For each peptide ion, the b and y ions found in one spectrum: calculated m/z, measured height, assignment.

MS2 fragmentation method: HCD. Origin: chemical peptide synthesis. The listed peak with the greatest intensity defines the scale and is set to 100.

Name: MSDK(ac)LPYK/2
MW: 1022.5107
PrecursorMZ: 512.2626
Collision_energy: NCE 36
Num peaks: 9
147.113 14 y1
219.080 5 b2
310.176 15 y2
407.229 100 y3
504.212 3 b4
520.313 15 y4
690.419 11 y5
805.445 13 y6
892.477 33 y7

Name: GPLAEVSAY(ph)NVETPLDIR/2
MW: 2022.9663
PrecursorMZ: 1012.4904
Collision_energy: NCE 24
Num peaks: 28
155.081 4 b2
175.119 14 y1
268.166 8 b3
288.203 29 y2
339.203 15 b4
403.230 9 y3
468.245 28 b5
567.314 67 b6
613.367 97 y5
654.346 16 b7
714.414 59 y6
725.383 15 b8
843.457 39 y7
878.911 10 y15 2+
942.525 11 y8
968.412 15 b9
983.980 4 y17 2+
1056.568 24 y9
1082.455 3 b10
1181.524 21 b11
1299.598 37 y10
1310.566 25 b12
1370.635 29 y11
1411.614 28 b13
1457.667 100 y12
1556.736 29 y13
1685.778 9 y14
1736.778 8 b16

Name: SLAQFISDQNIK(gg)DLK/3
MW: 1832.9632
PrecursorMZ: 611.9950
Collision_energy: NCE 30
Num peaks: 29
147.113 20 y1
201.123 100 b2
260.197 39 y2
272.160 23 b3
365.727 3 y5 2+
375.224 29 y3
400.219 12 b4
422.748 2 y6 2+
486.777 4 y7 2+
544.291 6 y8 2+
547.287 18 b5
587.807 33 y9 2+
617.362 60 y4
644.349 28 y10 2+
660.372 6 b6
717.883 49 y11 2+
730.446 22 y5
747.404 2 b7
781.912 12 y12 2+
817.431 41 y13 2+
844.489 30 y6
862.430 2 b8
873.973 2 y14 2+
972.547 16 y7
1087.574 20 y8
1104.532 2 b10
1174.606 78 y9
1287.690 19 y10
1434.759 13 y11

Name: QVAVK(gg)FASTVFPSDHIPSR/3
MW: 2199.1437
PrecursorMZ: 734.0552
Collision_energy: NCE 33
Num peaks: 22
175.119 12 y1
228.134 16 b2
299.171 10 b3
305.177 5 y5 2+
359.204 40 y3
398.240 5 b4
454.733 34 y8 2+
472.288 10 y4
528.267 16 y9 2+
609.347 39 y5
671.841 5 y12 2+
707.360 11 y13 2+
724.374 11 y6
780.894 4 y14 2+
811.406 16 y7
901.963 5 y15 2+
908.458 100 y8
1055.527 39 y9
1154.595 8 y10
1255.643 5 y11
1342.675 9 y12
1413.712 7 y13

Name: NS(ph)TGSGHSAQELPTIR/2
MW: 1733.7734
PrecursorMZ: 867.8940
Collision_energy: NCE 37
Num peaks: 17
175.119 26 y1
288.203 4 y2
389.251 5 y3
486.303 71 y4
576.312 16 y10 2+
599.388 39 y5
604.823 4 y11 2+
648.339 5 y12 2+
676.849 8 y13 2+
727.373 7 y14 2+
728.430 24 y6
856.489 30 y7
927.526 57 y8
1014.558 100 y9
1208.638 20 y11
1295.670 10 y12
1352.692 15 y13

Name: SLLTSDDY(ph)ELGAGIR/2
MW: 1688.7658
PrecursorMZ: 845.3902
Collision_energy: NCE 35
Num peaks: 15
175.119 38 y1
201.123 100 b2
314.207 19 b3
345.224 22 y3
415.255 4 b4
416.262 15 y4
473.283 59 y5
586.367 39 y6
715.410 24 y7
958.439 45 y8
1073.466 41 y9
1188.493 48 y10
1275.525 71 y11
1376.573 49 y12
1489.657 7 y13

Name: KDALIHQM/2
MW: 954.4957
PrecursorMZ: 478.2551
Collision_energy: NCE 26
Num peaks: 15
150.058 6 y1
244.129 16 b2
278.117 36 y2
315.166 5 b3
339.700 14 b6 2+
403.730 92 b7 2+
415.176 59 y3
428.250 11 b4
528.260 21 y4
541.334 25 b5
641.344 17 y5
678.393 98 b6
712.381 41 y6
806.452 5 b7
827.408 100 y7